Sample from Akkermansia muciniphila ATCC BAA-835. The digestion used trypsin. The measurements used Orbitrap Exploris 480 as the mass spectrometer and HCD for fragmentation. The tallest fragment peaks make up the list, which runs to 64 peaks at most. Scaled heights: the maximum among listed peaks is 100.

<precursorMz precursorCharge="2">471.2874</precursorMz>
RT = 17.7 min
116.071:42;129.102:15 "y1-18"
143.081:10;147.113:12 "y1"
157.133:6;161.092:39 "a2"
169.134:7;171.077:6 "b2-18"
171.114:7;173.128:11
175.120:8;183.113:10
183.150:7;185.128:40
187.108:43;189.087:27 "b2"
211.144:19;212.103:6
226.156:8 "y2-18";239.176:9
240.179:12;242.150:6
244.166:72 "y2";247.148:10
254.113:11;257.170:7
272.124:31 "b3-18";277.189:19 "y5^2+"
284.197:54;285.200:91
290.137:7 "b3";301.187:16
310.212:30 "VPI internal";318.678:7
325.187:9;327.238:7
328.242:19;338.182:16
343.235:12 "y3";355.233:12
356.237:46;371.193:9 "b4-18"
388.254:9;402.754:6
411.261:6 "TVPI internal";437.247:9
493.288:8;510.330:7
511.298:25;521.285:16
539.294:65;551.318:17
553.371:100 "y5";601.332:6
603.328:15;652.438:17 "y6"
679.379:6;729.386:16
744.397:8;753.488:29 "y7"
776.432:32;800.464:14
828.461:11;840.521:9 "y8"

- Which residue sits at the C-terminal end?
  Lysine, symbol K.

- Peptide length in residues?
  It contains 9 residues.

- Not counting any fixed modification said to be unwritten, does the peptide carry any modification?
  No, nothing to report.

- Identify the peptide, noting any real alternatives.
  - TSTVPIVPK - 0.99
Apparently also in the isolation window: EGRPVPPQYAGLK, charge 3, m/z 471.26; its peaks: 388.254 -> y4, 539.294 -> b5, 551.318 -> y5, 679.379 -> y6, 776.432 -> y7